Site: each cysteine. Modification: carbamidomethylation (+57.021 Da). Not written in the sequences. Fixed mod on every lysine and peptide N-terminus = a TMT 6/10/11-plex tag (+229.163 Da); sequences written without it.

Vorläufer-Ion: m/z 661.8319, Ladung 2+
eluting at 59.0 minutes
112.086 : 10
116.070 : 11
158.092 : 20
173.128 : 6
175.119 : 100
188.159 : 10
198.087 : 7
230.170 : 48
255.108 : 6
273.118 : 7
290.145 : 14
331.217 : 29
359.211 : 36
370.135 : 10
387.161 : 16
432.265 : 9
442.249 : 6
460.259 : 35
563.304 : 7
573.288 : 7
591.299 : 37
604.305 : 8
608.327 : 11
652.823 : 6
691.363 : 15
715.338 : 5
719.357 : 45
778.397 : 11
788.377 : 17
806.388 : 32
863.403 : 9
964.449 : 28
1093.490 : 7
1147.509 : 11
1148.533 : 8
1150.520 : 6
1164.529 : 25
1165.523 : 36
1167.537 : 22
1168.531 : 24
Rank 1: ETMQSLNDR (prob. 0.99)
Modifications: only the fixed ones; Molecular formula: C50[13C]4H92N15[15N]O20S; Precursor error: -0.5 ppm; Observed mass: 1321.649 Da
Annotation: [(112.086, "imm R-NH3"), (158.092, "y1-NH3"), (175.119, "y1"), (230.170, "whole tag"), (273.118, "y2-NH3"), (290.145, "y2"), (331.217, "a1"), (359.211, "b1"), (387.161, "y3-NH3"), (432.265, "a2"), (442.249, "b2-H2O"), (460.259, "b2"), (563.304, "a3"), (573.288, "b3-H2O"), (591.299, "b3"), (604.305, "y5"), (652.823, "parent-H2O++"), (691.363, "a4"), (715.338, "y6-NH3"), (719.357, "b4"), (778.397, "a5"), (788.377, "b5-H2O"), (806.388, "b5"), (863.403, "y7"), (964.449, "y8"), (1148.533, "b8")]

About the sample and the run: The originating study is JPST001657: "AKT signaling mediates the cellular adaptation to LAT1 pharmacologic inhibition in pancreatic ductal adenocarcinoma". Sample species: Homo sapiens. Conditions of this sample: strain: MIA PaCa-2; material: cells. The proteins were cleaved with trypsin. Spectra were acquired on Q Exactive.